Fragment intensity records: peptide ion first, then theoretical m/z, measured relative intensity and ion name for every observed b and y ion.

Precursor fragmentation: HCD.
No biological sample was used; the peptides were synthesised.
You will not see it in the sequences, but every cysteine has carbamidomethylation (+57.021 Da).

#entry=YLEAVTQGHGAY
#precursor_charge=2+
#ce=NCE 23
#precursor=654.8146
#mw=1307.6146
"M/Z","Abundance","assignment"
"182.081","0.513","y_1"
"277.155","0.787","b_2"
"406.197","0.275","b_3"
"477.234","0.229","b_4"
"504.220","0.128","y_5"
"516.741","0.093","y_10^2+"
"564.278","0.303","b_11^2+"
"576.303","0.147","b_5"
"632.279","0.096","y_6"
"733.326","0.657","y_7"
"832.395","0.340","y_8"
"903.432","0.450","y_9"
"1032.474","1.000","y_10"
"1127.548","0.177","b_11"
"1145.559","0.062","y_11"

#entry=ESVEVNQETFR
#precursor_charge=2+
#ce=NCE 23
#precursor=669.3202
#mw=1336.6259
"M/Z","Abundance","assignment"
"175.119","0.067","y_1"
"217.082","0.087","b_2"
"316.150","0.086","b_3"
"322.187","0.111","y_2"
"397.693","0.011","y_6^2+"
"423.235","0.157","y_3"
"445.193","0.204","b_4"
"447.227","0.043","y_7^2+"
"511.749","0.076","y_8^2+"
"544.261","0.113","b_5"
"552.278","0.211","y_4"
"561.283","0.197","y_9^2+"
"604.799","0.043","y_10^2+"
"658.304","0.027","b_6"
"680.336","0.224","y_5"
"786.363","0.021","b_7"
"794.379","1.000","y_6"
"893.448","0.560","y_7"
"915.405","0.019","b_8"
"1016.453","0.018","b_9"
"1022.490","0.464","y_8"
"1121.559","0.068","y_9"
"1163.521","0.007","b_10"
"1208.591","0.007","y_10"

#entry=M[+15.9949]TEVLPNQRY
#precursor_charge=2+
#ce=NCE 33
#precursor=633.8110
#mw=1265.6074
"M/Z","Abundance","assignment"
"182.081","0.015","y_1"
"249.090","0.354","b_2"
"338.182","0.021","y_2"
"339.172","0.047","y_5^2+"
"378.133","0.192","b_3"
"395.714","0.012","y_6^2+"
"466.241","0.020","y_3"
"477.201","0.116","b_4"
"543.274","0.005","b_9^2+"
"580.284","0.038","y_4"
"590.285","0.008","b_5"
"677.337","1.000","y_5"
"790.421","0.393","y_6"
"889.489","0.270","y_7"
"1018.532","0.211","y_8"
"1085.541","0.005","b_9"
"1119.579","0.061","y_9"

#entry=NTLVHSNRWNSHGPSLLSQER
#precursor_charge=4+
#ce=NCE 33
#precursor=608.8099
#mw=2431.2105
"M/Z","Abundance","assignment"
"175.119","0.175","y_1"
"216.098","0.376","b_2"
"260.130","0.013","y_4^2+"
"304.162","0.050","y_2"
"316.672","0.038","y_5^2+"
"329.182","0.133","b_3"
"428.250","0.009","b_4"
"432.220","0.127","y_3"
"465.256","0.153","y_8^2+"
"482.904","0.015","b_12^3+"
"493.767","0.036","y_9^2+"
"501.911","0.039","b_13^3+"
"519.252","1.000","y_4"
"534.262","0.011","b_14^3+"
"562.296","0.091","y_10^2+"
"563.273","0.048","b_15^3+"
"565.309","0.014","b_5"
"594.299","0.053","y_15^3+"
"605.812","0.036","y_11^2+"
"623.310","0.148","y_16^3+"
"632.336","0.743","y_5"
"655.323","0.051","b_11^2+"
"668.996","0.632","y_17^3+"
"702.019","0.478","y_18^3+"
"710.359","0.074","b_19^3+"
"723.853","0.069","b_12^2+"
"739.714","0.387","y_19^3+"
"745.420","0.212","y_6"
"752.364","0.108","b_13^2+"
"753.374","0.041","b_20^3+"
"773.396","0.092","y_20^3+"
"832.452","0.296","y_7"
"844.406","0.052","b_15^2+"
"890.945","0.047","y_15^2+"
"900.948","0.019","b_16^2+"
"929.505","0.346","y_8"
"934.462","0.257","y_16^2+"
"986.527","0.399","y_9"
"1002.991","0.094","y_17^2+"

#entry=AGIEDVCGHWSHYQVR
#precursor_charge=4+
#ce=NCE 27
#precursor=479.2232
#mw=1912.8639
"M/Z","Abundance","assignment"
"129.066","0.192","b_2"
"175.119","0.055","y_1"
"242.150","0.118","b_3"
"443.868","0.159","y_10^3+"
"476.891","0.260","y_11^3+"
"488.243","0.047","y_7^2+"
"515.233","0.601","y_12^3+"
"556.773","0.170","y_8^2+"
"558.248","0.623","y_13^3+"
"565.309","0.187","y_4"
"585.284","0.521","y_9^2+"
"585.288","0.521","b_6"
"595.942","0.177","y_14^3+"
"614.950","0.214","y_15^3+"
"665.299","1.000","y_10^2+"
"702.368","0.118","y_5"
"714.833","0.374","y_11^2+"
"772.347","0.749","y_12^2+"
"789.400","0.141","y_6"
"836.868","0.930","y_13^2+"
"975.480","0.045","y_7"

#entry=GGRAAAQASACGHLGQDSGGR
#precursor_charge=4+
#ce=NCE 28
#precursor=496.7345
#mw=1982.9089
"M/Z","Abundance","assignment"
"175.119","0.040","y_1"
"207.116","0.036","b_5^2+"
"242.635","0.153","b_6^2+"
"306.664","0.152","b_7^2+"
"342.183","0.182","b_8^2+"
"342.188","0.182","b_4"
"376.194","0.195","y_4"
"385.699","0.046","b_9^2+"
"405.516","0.049","y_12^3+"
"413.226","0.167","b_5"
"434.527","0.070","y_13^3+"
"463.726","0.148","y_9^2+"
"484.263","0.408","b_6"
"491.221","0.170","y_5"
"492.236","0.376","y_10^2+"
"572.252","0.748","y_11^2+"
"607.770","0.695","y_12^2+"
"612.321","0.359","b_7"
"619.279","0.089","y_6"
"623.963","0.053","y_19^3+"
"651.286","1.000","y_13^2+"
"676.301","0.430","y_7"
"683.358","0.116","b_8"
"686.805","0.705","y_14^2+"
"789.385","0.199","y_8"
"983.465","0.094","y_10"

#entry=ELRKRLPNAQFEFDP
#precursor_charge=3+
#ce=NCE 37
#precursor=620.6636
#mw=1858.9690
"M/Z","Abundance","assignment"
"116.071","1.000","y_1"
"231.098","0.235","y_2"
"399.235","0.032","b_3"
"504.309","0.026","b_8^2+"
"539.828","0.090","b_9^2+"
"603.857","0.324","b_10^2+"
"677.391","0.274","b_11^2+"
"741.912","0.637","b_12^2+"
"815.447","0.103","b_13^2+"
"872.960","0.633","b_14^2+"